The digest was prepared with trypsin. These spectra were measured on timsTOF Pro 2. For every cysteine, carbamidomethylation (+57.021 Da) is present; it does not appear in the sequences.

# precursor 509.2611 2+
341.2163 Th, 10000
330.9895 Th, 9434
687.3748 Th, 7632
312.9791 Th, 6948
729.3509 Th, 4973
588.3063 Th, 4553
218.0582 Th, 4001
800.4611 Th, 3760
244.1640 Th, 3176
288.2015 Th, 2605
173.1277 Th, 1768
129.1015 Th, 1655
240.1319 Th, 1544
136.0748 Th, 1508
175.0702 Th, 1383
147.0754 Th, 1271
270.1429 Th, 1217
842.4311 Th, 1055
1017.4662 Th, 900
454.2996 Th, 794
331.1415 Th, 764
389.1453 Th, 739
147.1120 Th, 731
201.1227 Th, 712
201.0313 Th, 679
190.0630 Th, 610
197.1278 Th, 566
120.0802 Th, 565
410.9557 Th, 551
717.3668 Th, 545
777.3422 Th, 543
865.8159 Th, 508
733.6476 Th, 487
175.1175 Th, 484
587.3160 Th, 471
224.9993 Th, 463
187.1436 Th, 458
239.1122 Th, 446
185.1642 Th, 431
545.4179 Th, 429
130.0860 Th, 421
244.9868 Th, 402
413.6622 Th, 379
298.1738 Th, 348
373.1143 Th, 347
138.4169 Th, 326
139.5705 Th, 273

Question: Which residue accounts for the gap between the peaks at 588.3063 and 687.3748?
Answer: A difference of 99.0685 is observed; it matches valine (V), residue mass 99.0684.

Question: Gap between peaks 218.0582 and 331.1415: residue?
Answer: Gap of 113.0833 observed, consistent with residue mass 113.0841 for leucine or isoleucine (L/I).

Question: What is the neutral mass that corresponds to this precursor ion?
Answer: The neutral mass is 1016.508 Da, from (m/z − 1.00728) × 2.

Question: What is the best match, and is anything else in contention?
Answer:
#1 GCIVGQDIR | almost certain, 99%

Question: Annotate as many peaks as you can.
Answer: 687.3748 = y6, 588.3063 = y5, 218.0582 = b2, 800.4611 = y7, 288.2015 = y2, 331.1415 = b3, 190.0630 = a2, 175.1175 = y1

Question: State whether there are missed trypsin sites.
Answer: No, none.

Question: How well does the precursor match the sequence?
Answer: Theory gives m/z 509.2609; the error is then +0.3 ppm.

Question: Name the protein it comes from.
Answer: 40S ribosomal protein S6 (GSPATT00010503001, A0CU37), residues 99 to 107; the same sequence is also encoded elsewhere (other genes: 6).

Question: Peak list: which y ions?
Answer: y1, y2, y5, y6 and y7.